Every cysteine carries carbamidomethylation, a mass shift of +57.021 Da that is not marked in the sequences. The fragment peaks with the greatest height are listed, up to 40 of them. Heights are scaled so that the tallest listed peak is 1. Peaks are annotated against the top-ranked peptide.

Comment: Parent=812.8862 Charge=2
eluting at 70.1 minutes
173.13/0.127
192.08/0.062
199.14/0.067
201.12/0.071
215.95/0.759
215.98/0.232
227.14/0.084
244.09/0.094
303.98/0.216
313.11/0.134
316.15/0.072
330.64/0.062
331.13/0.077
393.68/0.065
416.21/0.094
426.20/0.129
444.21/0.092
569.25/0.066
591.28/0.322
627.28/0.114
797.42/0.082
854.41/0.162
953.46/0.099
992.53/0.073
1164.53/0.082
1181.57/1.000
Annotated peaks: 627.28 = y5 | 854.41 = y7 +NI | 953.46 = y8 +V | 1181.57 = y10 +PM | 591.28 = y10^2+ | 201.12 = b2 +SL | 316.15 = b3 +D | 444.21 = b5 +GA | 1164.53 = y10-NH3 | 426.20 = b5-H2O | 173.13 = a2 | 416.21 = a5 | 244.09 = internal DGA
Best match: SLDGAPMVNISDYSR (prob. 90%)
Chemical formula: C68H109N19O25S; Backbone bonds with an ion: 6 of 14; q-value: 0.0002; Source protein: Band 4.1-like protein 2 isoform X1 (wu:fi46h04, A0AC58I782); Protein positions: 570-584; Taxon: Danio rerio

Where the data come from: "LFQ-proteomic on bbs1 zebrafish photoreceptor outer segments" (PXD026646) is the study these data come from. Sampled organism(s): Danio rerio. The sample: material: photoreceptor outer segments (retina); genotype: bbs1 knockout; time: adult, 5 months; extract: sucrose gradient enriched outer segments. Digestion was done with trypsin. Tandem mass spectra were obtained on Q Exactive HF by means of HCD fragmentation.